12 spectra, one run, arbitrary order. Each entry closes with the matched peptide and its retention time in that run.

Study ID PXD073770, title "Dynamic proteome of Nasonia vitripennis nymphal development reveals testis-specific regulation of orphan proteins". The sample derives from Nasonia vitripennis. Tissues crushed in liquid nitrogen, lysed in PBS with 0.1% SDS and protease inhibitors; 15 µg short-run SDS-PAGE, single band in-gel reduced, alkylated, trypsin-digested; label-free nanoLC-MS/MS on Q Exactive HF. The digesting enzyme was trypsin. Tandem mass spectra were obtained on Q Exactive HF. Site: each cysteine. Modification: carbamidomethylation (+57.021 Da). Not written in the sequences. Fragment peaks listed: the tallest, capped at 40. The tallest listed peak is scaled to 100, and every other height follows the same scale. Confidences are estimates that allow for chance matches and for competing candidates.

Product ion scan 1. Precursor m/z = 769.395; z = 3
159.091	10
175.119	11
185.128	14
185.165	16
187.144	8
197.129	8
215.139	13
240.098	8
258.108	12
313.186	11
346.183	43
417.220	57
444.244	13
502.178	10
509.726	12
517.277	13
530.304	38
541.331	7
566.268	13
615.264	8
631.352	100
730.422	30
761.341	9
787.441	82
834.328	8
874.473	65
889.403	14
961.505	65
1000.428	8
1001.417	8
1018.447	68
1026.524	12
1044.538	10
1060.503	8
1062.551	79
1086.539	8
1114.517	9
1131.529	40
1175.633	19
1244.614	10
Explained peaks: 175.119: y1, 185.128: b2, 187.144: internal-LT-CO, 197.129: internal-LT-H2O, 215.139: internal-LT, 240.098: internal-EQ-H2O, 258.108: internal-EQ, 313.186: b3, 346.183: y3, 417.220: y4, 502.178: internal-DEQE, 517.277: b5, 530.304: y5, 631.352: y6, 730.422: y7, 761.341: b7, 787.441: y8, 874.473: y9, 889.403: b8, 961.505: y10, 1000.428: b9-H2O, 1001.417: b9-NH3, 1018.447: b9, 1044.538: y11-H2O, 1062.551: y11, 1131.529: b10, 1175.633: y12, 1244.614: b11
Sequence: LAQGFDEQELLTSSGVTLAGNR, probability 99%
RT: 79.5 min

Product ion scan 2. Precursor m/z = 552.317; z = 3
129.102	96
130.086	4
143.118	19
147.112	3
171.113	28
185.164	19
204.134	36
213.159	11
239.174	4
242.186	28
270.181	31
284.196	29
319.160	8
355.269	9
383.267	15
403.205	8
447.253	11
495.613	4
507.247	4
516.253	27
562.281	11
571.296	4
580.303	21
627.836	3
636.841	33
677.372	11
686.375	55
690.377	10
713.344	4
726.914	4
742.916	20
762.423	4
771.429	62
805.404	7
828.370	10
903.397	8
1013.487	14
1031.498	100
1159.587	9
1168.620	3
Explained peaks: 129.102: y1-H2O, 130.086: y1-NH3, 143.118: a2, 147.112: y1, 171.113: b2, 185.164: internal-IV-CO, 204.134: y2, 213.159: internal-IV, 242.186: internal-LK, 270.181: internal-GIV, 284.196: b3, 319.160: y3, 355.269: a4, 383.267: b4, 403.205: y7++, 447.253: y4, 495.613: y13+++, 507.247: y9-H2O++, 516.253: y9++, 562.281: y5, 571.296: y10-H2O++, 580.303: y10++, 627.836: y11-H2O++, 636.841: y11++, 677.372: y12-H2O++, 686.375: y12++, 690.377: y6, 713.344: internal-PEDKDK, 742.916: y13++, 762.423: y14-H2O++, 771.429: y14++, 805.404: y7, 1013.487: y9-H2O, 1031.498: y9, 1159.587: y10
Sequence: LGIVLKPEDKDKDGK, probability 99%
RT: 25.2 min

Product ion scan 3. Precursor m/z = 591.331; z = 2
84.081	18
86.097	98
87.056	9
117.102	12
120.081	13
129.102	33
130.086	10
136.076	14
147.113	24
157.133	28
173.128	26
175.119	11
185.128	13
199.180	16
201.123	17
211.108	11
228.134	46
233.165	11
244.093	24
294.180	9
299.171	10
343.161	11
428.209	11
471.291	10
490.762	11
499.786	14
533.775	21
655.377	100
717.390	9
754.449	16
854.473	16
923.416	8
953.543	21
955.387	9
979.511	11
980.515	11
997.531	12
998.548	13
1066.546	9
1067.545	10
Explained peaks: 84.081: imm. K-NH3, 86.097: imm. L/I, 87.056: imm. N, 129.102: y1-H2O, 130.086: y1-NH3, 147.113: y1, 157.133: a2, 185.128: b2, 228.134: internal-LN, 244.093: internal-NE, 299.171: b3, 343.161: internal-NEV, 428.209: b4, 655.377: y6, 754.449: y7, 979.511: y9-H2O, 980.515: y9-H2O iso1, 997.531: y9
Sequence: ALNEVPVQSPK, probability 99%
RT: 35.0 min

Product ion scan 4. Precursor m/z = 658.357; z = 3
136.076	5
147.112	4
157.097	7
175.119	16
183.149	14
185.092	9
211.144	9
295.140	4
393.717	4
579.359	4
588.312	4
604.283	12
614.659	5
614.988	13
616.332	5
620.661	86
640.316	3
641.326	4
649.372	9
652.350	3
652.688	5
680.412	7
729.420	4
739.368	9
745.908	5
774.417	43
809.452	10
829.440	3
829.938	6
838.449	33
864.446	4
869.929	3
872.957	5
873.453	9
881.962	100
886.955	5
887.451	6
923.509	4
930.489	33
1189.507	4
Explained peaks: 136.076: imm. Y, 157.097: internal-PS-CO, 175.119: y1, 183.149: a2, 185.092: internal-PS, 211.144: b2, 579.359: y4, 588.312: y15+++, 620.661: y16+++, 640.316: internal-PSQGNR, 652.350: p-H2O+++, 652.688: p-H2O+++ iso1, 680.412: y5, 745.908: y12++, 774.417: y13++, 809.452: y6, 829.440: y14-H2O++, 829.938: y14-NH3++, 838.449: y14++, 872.957: y15-H2O++, 873.453: y15-NH3++, 881.962: y15++, 930.489: y16++
Sequence: LPSQGNRPQSVETYLKR, probability 99%
RT: 35.5 min

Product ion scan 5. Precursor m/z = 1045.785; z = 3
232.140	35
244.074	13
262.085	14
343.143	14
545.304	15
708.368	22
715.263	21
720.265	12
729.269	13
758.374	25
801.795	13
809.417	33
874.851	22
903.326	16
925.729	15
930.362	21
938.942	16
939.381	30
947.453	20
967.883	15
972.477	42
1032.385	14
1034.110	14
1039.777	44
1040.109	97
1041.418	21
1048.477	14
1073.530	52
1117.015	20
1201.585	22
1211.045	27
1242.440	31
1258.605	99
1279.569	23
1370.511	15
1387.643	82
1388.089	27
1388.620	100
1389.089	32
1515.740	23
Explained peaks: 232.140: y2, 244.074: b2-H2O, 262.085: b2, 343.143: b3-H2O, 545.304: y5, 708.368: y6, 715.263: b6, 720.265: b13-H2O++, 729.269: b13++, 758.374: y13++, 801.795: b14-H2O++, 809.417: y7, 874.851: b15++, 903.326: b8, 925.729: y24+++, 930.362: b16-H2O++, 938.942: y16-NH3++, 939.381: b16++, 947.453: y16++, 967.883: b17++, 972.477: y8, 1039.777: p-H2O+++, 1040.109: p-NH3+++, 1048.477: y18++, 1073.530: y9, 1117.015: y19++, 1201.585: y10, 1211.045: y21++, 1242.440: b11, 1258.605: y11, 1279.569: y22++, 1370.511: b12, 1387.643: y12, 1388.089: b24++, 1515.740: y13
Sequence: CTVGCHGMHSDQSYKEGQTYTYALEGR, probability 99%
RT: 37.0 min

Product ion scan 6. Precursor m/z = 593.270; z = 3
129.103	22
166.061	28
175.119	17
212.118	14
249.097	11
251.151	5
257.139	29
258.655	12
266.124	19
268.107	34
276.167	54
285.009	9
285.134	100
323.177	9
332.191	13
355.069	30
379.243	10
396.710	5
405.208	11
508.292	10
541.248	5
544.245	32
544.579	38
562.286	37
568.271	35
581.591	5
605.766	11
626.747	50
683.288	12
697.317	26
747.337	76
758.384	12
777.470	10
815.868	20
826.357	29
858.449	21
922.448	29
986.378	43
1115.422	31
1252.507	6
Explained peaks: 175.119: y1, 251.151: internal-IH, 257.139: a2, 276.167: y2, 285.134: b2, 332.191: b5++, 379.243: internal-HKI, 396.710: b6++, 405.208: y3, 541.248: b8++, 544.245: y12+++, 544.579: y12+++ iso1, 568.271: y4, 605.766: b9++, 626.747: y9++, 683.288: y10++, 697.317: y5, 747.337: y11++, 815.868: y12++, 826.357: y6, 986.378: y7, 1115.422: y8
Sequence: FHKIHECEEYETR, probability 99%
RT: 16.9 min

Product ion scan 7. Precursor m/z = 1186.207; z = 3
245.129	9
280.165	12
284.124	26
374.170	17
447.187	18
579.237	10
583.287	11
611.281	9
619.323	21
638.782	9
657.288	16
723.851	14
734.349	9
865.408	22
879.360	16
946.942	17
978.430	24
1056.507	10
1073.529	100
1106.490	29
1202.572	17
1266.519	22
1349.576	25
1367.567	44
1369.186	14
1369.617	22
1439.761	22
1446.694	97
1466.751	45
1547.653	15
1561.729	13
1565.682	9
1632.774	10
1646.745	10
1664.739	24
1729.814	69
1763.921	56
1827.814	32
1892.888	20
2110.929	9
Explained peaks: 245.129: internal-PF, 284.124: internal-PAD, 374.170: internal-PFE, 447.187: internal-YPAD, 579.237: b5, 619.323: y5, 657.288: internal-PADPFE, 723.851: y12++, 734.349: y6, 865.408: y15++, 879.360: b7, 946.942: y16++, 978.430: b8, 1056.507: y9-NH3, 1073.529: y9, 1106.490: b9, 1202.572: y10, 1266.519: b10, 1367.567: b11, 1446.694: y12, 1547.653: b13-H2O, 1561.729: y13, 1565.682: b13, 1632.774: y14, 1646.745: b14-H2O, 1664.739: b14, 1729.814: y15, 1827.814: b15, 1892.888: y16, 2110.929: b18
Sequence: (+42.01)-SASQYYHVQCTPTVYPADPFEPELDAEMLR, probability 99%
RT: 85.2 min

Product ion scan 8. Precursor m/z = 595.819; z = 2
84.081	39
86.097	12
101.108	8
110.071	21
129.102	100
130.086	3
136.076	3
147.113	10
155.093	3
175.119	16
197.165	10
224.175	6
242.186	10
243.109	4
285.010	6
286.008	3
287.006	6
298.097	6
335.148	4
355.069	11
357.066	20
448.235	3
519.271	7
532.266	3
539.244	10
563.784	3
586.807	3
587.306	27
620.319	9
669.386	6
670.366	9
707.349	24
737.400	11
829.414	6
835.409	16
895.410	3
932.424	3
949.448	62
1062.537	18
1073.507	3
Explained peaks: 84.081: imm. K-NH3, 86.097: imm. L/I, 101.108: a1, 175.119: y1, 224.175: b2-H2O, 242.186: b2, 243.109: internal-NQ, 335.148: y2, 448.235: y3, 519.271: y4, 586.807: p-H2O++, 587.306: p-NH3++, 620.319: y5, 707.349: y6, 835.409: y7, 932.424: y8-NH3, 949.448: y8, 1062.537: y9
Sequence: KINQSTAICR, probability 99%
RT: 14.8 min

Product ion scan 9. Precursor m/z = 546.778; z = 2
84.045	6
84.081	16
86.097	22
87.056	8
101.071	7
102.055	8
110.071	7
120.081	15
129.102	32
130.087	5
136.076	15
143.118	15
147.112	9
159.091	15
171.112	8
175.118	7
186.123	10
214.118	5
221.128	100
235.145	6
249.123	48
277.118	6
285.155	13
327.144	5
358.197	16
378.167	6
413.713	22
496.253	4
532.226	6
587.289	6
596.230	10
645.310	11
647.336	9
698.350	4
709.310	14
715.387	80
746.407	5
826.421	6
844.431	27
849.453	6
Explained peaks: 84.045: imm. E-H2O, 84.081: imm. K-NH3, 102.055: imm. E, 120.081: imm. F, 129.102: y1-H2O, 130.087: y1-NH3, 147.112: y1, 159.091: imm. W, 221.128: a2, 249.123: b2, 277.118: internal-FE, 358.197: y5++, 378.167: b3, 413.713: y6-H2O++, 496.253: y7++, 715.387: y5, 826.421: y6-H2O, 844.431: y6
Sequence: TFEPWREK, probability 98%
RT: 35.8 min

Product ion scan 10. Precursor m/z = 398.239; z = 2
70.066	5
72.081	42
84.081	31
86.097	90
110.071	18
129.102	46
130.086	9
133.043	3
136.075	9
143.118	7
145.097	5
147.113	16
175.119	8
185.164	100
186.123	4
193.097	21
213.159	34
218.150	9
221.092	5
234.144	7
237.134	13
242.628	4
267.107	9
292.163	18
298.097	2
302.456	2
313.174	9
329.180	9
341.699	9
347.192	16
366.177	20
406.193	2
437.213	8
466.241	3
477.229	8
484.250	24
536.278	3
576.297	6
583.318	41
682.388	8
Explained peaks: 72.081: imm. V, 84.081: imm. K-NH3, 86.097: imm. L/I, 110.071: imm. H, 129.102: y1-H2O, 130.086: y1-NH3, 147.113: y1, 185.164: a2, 213.159: b2, 218.150: y2, 237.134: internal-VH, 242.628: y4++, 267.107: internal-HE, 292.163: y5++, 329.180: y3-H2O, 341.699: y6++, 347.192: y3, 366.177: internal-VHE, 437.213: internal-VHEA, 466.241: y4-H2O, 484.250: y4, 583.318: y5, 682.388: y6
Sequence: LVVHEAK, probability 99%
RT: 10.9 min

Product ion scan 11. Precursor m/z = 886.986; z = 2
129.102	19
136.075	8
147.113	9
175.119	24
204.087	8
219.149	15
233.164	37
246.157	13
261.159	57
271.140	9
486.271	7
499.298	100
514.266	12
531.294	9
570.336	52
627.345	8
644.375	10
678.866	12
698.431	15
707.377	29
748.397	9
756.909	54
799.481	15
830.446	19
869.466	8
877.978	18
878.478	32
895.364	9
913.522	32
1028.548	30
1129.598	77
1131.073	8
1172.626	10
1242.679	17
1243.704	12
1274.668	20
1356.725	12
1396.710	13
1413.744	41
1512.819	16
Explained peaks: 175.119: y1, 233.164: a2, 261.159: b2, 271.140: internal-VGN, 499.298: y4, 514.266: b5-NH3, 531.294: b5, 570.336: y5, 627.345: b6-NH3, 644.375: b6, 678.866: y12++, 698.431: y6, 707.377: y13++, 748.397: y14-NH3++, 756.909: y14++, 799.481: y7, 830.446: y15++, 877.978: p-H2O++, 878.478: p-NH3++, 913.522: y8, 1028.548: y9, 1129.598: y10, 1242.679: y11, 1274.668: b12, 1356.725: y12, 1396.710: y13-NH3, 1413.744: y13, 1512.819: y14
Sequence: IFVGNLTDNTKAPQVR, probability 99%
RT: 48.9 min

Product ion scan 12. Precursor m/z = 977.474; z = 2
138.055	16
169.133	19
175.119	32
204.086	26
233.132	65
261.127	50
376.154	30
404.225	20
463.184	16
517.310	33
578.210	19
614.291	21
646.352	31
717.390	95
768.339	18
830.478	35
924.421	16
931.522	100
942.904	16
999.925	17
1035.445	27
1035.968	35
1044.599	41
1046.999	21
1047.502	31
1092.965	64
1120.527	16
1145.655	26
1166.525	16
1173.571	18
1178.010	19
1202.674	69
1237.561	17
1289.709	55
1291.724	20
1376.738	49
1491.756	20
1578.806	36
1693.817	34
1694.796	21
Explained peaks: 175.119: y1, 233.132: a2, 261.127: b2, 376.154: b3, 404.225: y3, 463.184: b4, 517.310: y4, 578.210: b5, 646.352: y5, 717.390: y6, 830.478: y7, 931.522: y8, 1044.599: y9, 1145.655: y10, 1173.571: b12-CH4SO, 1202.674: y11, 1237.561: b12, 1289.709: y12, 1376.738: y13, 1491.756: y14, 1578.806: y15, 1693.817: y16
Sequence: M(+15.99)LDSDSSGTITIAELQTR, probability 99%
RT: 65.6 min